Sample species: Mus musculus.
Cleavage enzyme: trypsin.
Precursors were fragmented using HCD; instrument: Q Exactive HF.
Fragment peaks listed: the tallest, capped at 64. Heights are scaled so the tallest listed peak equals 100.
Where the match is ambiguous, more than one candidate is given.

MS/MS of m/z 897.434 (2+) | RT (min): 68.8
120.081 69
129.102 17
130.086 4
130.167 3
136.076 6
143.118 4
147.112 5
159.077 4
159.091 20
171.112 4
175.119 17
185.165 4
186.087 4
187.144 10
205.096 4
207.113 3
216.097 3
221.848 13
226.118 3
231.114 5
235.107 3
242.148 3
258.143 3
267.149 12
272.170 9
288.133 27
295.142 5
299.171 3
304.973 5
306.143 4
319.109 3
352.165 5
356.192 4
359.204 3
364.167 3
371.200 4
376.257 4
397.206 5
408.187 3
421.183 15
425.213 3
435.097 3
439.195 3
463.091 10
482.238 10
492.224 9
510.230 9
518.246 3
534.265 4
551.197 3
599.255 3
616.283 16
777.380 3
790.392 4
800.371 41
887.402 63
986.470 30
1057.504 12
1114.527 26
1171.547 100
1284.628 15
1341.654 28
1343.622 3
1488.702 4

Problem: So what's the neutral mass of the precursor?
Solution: Result 1792.853 Da; calc: (m/z − 1.00728) × 2.

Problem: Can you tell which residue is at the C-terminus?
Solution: R = arginine.

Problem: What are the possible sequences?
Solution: {"ASFFGIGGAVSPSPC(cam)SPR": "99%"}

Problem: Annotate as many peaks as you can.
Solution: {"y1": 175.119, "y2": 272.170, "y3": 359.204, "y5": 616.283, "y7": 800.371, "y8": 887.402, "y9": 986.470, "y10": 1057.504, "y11": 1114.527, "y12": 1171.547, "y13": 1284.628, "y14": 1341.654, "y15": 1488.702, "b2": 159.077, "b3": 306.143, "b5": 510.230, "y5-NH3": 599.255, "b3-H2O": 288.133, "b5-H2O": 492.224, "b9-H2O": 790.392, "a5": 482.238, "internal-GI-CO": 143.118, "internal-GI": 171.112, "internal-GGA": 186.087, "internal-FG": 205.096, "internal-SF-CO": 207.113, "internal-SF": 235.107, "internal-AVS": 258.143, "internal-FF-CO": 267.149, "internal-FF": 295.142, "internal-IGGA": 299.171, "internal-FFG": 352.165, "internal-SFFG": 439.195, "imm. F": 120.081}

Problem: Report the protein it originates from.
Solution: Serine/threonine-protein kinase Nek1 (Nek1, P51954), residues 422 to 439.